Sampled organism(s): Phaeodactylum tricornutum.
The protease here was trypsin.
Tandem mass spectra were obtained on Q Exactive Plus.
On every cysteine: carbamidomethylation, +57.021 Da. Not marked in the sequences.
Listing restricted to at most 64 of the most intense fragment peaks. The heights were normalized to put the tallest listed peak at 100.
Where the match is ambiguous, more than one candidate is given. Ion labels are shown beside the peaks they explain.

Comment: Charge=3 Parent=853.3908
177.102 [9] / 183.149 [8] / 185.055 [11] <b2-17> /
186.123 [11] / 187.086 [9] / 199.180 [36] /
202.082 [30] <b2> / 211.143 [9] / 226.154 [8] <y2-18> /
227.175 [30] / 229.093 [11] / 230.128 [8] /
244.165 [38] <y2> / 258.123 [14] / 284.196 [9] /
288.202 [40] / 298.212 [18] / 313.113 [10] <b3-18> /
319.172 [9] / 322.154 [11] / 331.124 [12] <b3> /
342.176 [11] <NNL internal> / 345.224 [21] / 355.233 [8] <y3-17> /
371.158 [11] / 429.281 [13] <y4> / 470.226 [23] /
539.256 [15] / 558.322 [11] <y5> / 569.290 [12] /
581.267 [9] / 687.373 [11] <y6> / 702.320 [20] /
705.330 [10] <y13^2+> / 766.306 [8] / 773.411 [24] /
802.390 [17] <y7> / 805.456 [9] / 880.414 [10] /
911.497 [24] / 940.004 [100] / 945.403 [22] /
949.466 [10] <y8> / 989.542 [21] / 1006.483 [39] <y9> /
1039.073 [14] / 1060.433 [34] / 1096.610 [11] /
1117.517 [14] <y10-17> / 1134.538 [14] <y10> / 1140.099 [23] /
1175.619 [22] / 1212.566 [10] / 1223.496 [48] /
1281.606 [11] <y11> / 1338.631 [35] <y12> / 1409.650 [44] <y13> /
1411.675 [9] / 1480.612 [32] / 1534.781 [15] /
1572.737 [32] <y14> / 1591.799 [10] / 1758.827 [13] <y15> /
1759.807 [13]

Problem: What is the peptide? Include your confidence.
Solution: NSEGANNLWYAGFQGFDEEGKPK (99%)

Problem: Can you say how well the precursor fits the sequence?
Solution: Error in ppm: -0.2 (calculated m/z 853.3909).